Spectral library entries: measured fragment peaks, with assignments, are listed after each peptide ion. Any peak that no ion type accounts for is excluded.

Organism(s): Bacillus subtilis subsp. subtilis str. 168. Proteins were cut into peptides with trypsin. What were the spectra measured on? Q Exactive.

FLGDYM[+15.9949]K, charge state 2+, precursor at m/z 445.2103
120.081 : 999 (imm. F),
129.102 : 49 (y1-H2O),
130.087 : 15 (y1-NH3),
136.076 : 65 (imm. Y),
147.113 : 32 (y1),
230.151 : 10 (y2-CH4SO),
233.165 : 141 (a2),
261.160 : 15 (b2),
294.149 : 19 (y2),
336.118 : 23 (internal-GDY),
393.212 : 19 (y3-CH4SO),
565.259 : 81 (y5-CH4SO),
629.259 : 64 (y5),
742.341 : 15 (y6)
Reliability: fairly high, 95%